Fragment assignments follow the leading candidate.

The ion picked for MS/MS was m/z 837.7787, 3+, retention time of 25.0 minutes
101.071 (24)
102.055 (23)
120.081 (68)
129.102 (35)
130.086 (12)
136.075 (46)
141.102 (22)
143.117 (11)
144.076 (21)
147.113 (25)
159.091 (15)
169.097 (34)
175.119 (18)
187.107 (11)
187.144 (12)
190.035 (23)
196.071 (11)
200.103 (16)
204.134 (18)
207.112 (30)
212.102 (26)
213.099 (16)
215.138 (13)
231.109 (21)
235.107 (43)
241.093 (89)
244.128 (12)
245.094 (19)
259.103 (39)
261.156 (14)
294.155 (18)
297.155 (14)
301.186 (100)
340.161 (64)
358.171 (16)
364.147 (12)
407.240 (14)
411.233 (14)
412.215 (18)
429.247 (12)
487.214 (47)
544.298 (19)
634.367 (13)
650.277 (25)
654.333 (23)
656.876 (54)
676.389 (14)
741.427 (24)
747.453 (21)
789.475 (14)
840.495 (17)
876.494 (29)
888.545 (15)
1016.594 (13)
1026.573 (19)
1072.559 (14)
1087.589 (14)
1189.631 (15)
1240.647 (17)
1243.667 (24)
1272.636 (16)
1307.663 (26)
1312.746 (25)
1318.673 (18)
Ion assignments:
147.113	y1 +K
1307.663	y12
654.333	y12++
294.155	b2 +(cam)-VH
407.240	b3 +I
634.367	b5 +IN
747.453	b6 +L
876.494	b7 +E
130.086	y1-NH3
1243.667	y12-CH4SO
1087.589	b9-H2O
544.298	b9-H2O++
129.102	a1
101.071	imm Q
102.055	imm E
120.081	imm F
Candidates, best first:
* (cam)-VHIINLEQTVPM(ox)FNAALAELSK: very low, 25%
* VH(cam)IINLEQTVPM(ox)FNAALAELSK: very low, 15%
Localization is not certain.
Precursor neutral mass: 2510.314 Da

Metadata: Protein cleavage by trypsin. Spectra were recorded on Q Exactive HF using HCD fragmentation.